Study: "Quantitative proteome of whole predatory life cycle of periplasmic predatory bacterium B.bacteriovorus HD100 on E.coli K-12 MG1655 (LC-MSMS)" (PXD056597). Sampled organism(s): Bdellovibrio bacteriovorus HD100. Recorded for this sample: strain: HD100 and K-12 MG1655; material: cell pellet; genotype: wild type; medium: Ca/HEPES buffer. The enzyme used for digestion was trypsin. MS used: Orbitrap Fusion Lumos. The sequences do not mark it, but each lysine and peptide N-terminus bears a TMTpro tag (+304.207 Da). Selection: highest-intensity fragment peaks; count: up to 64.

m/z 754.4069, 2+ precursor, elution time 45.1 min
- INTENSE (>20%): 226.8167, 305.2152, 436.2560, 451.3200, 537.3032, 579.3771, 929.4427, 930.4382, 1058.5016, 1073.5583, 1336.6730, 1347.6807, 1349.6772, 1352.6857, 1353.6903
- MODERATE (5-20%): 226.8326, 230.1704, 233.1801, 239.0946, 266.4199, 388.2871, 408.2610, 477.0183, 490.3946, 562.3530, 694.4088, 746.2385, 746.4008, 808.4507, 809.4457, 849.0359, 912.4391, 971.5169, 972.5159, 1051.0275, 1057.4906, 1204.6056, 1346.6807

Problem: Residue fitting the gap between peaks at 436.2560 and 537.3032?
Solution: Difference 101.0472, in line with threonine (T) (residue mass 101.0477).

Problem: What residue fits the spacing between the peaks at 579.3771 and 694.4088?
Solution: The residue matching the gap of 115.0317 is aspartate (D), residue mass 115.0269.

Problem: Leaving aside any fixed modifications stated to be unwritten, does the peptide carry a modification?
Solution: No, none to report.

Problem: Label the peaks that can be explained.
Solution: 451.32 [y1 +K], 579.38 [y2 +Q], 694.41 [y3 +D], 808.45 [y4 +N], 971.52 [y5 +Y], 436.26 [b1 +M], 537.30 [b2 +T], 929.44 [b5 +YND], 1057.49 [b6 +Q], 562.35 [y2-NH3], 408.26 [a1], 305.22 [intact tag], 972.52 [y5 M+1]

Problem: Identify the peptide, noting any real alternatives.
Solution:
#1 MTYNDQK (confidence 0.99)

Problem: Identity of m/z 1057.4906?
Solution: m/z 1057.4906 is b6: the first 6 residues (MTYNDQ), charge 1+.

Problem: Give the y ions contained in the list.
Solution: y1, y2, y3, y4 and y5.

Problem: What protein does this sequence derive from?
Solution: Adenine phosphoribosyltransferase (apt, Q6MPK7), residues 152 to 158.